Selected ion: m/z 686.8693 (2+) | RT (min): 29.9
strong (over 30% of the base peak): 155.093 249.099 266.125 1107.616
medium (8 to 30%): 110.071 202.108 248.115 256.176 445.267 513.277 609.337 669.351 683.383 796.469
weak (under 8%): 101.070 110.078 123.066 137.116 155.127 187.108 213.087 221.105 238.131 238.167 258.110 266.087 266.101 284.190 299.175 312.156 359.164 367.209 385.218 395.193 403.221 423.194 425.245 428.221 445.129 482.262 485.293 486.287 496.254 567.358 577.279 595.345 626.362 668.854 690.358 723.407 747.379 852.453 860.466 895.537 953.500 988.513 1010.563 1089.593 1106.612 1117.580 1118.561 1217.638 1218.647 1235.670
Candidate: HQPDVIGLQETK[Label:13C(6)15N(2)]
P(correct): 99%
Lower-ranked matches: none close
PTMs: a heavy SILAC label on K12
Chemical formula: C53[13C]6H97N15[15N]2O20
Error: +0.2 ppm
Explained intensity: 71%
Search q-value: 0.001
Source protein: Exodeoxyribonuclease III (xthA, P09030)
Position in protein: 25-36
Protein's organism: Escherichia coli
Stretches of unproven order: none
Assigned peaks: 266.125 b2, 1107.616 y10, 249.099 b2-NH3, 110.071 immonium H, 683.383 y6, 609.337 y5-NH3, 256.176 y2, 796.469 y7, 513.277 y4, 248.115 b2-H2O, 895.537 y8, 155.127 y1, 385.218 y3, 312.156 internal PDV, 747.379 b7, 690.358 b6, 482.262 internal PDVIG, 1235.670 y11, 860.466 b8, 213.087 internal PD, 626.362 y5, 595.345 internal PDVIGL, 137.116 y1-H2O, 238.131 a2, 367.209 y3-H2O, 299.175 internal GLQ, 1010.563 y9, 577.279 b5, 101.070 immonium Q, 425.245 internal PDVI, 496.254 y4-NH3, 428.221 internal GLQE, 238.167 y2-H2O, 258.110 internal QE

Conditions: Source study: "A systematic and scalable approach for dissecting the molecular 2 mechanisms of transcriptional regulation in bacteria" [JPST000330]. Taxon: Escherichia coli. Proteins were subjected to digestion with trypsin. The peptide ions were fragmented by HCD; the mass spectrometer was LTQ Orbitrap Elite.